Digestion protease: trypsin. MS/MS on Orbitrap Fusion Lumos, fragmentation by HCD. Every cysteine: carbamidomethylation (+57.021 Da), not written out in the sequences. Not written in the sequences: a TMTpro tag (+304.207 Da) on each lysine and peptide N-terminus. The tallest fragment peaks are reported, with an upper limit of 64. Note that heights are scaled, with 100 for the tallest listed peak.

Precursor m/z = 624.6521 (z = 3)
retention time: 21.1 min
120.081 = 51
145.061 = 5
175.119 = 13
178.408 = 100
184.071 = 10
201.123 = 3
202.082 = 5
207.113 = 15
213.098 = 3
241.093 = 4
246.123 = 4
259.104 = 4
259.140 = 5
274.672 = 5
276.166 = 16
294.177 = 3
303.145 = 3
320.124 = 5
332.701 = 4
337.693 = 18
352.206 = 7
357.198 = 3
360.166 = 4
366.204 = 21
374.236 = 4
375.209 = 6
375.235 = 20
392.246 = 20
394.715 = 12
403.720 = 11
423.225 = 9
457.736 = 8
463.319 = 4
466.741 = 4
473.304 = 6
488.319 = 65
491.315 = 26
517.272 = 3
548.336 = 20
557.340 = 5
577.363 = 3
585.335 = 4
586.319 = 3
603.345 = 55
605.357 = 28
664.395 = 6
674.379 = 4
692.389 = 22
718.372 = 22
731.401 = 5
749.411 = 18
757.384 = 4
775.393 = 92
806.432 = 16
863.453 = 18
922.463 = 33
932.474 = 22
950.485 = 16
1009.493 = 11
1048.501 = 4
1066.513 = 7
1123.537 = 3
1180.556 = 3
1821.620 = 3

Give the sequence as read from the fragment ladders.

For the precursor at m/z 624.6521 in charge state 3+, the neutral mass is 1870.934 Da.

The y ions, taken from the C-terminus, build up from water plus a proton (19.018):
y1 175.119: +156.101 = R
y2 276.166: +101.047 = T
y3 375.235: +99.069 = V
y4 488.319: +113.084 = L/I
y5 603.345: +115.026 = a gap consistent with D
y6 718.372: +115.027 = D
y7 775.393: +57.021 = G
y8 922.463: +147.070 = F
y9 1009.493: +87.030 = S
y10 1066.513: +57.020 = G
y11 1123.537: +57.024 = G
y12 1180.556: +57.019 = G
Whole peptide (MH+) minus the last y ion: 691.39 = a gap, left open

b ladder from the N-terminus, baseline proton = 1.007:
b1 392.246: +391.239 = S with the terminal +304.21
b2 491.315: +99.069 = V
b3 548.336: +57.021 = G
b4 605.357: +57.021 = G
b5 692.389: +87.032 = S
b6 749.411: +57.022 = G
b7 806.432: +57.021 = G
b8 863.453: +57.021 = G
b9 950.485: +87.032 = S

These singly charged ions give only part of the sequence: SVGGSGGGSFGD[115.026 Da]LVTR. Leu and Ile weigh the same, so both are written L.

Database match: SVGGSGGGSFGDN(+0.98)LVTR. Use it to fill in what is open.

115.026: N(+0.98), 115.027 by calculation
Calculated mass 1870.935 Da; observed 1870.934 Da.

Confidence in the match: very high
Peak identities:
mz,ion
120.081,immonium F
145.061,int(GS)
175.119,y1
184.071,int(GGS-H2O)
201.123,int(VT)
202.082,int(GGS)
259.104,int(GGSG)
259.140,y2-NH3
276.166,y2
320.124,int(FGD)
375.235,y3
392.246,b1
463.319,a2
473.304,b2-H2O
488.319,y4
491.315,b2
548.336,b3
577.363,a4
585.335,y5-H2O
586.319,y5-NH3
603.345,y5
605.357,b4
664.395,a5
674.379,b5-H2O
692.389,b5
718.372,y6
731.401,b6-H2O
749.411,b6
757.384,y7-H2O
775.393,y7
806.432,b7
863.453,b8
922.463,y8
932.474,b9-H2O
950.485,b9
1009.493,y9
1048.501,y10-H2O
1066.513,y10
1123.537,y11
1180.556,y12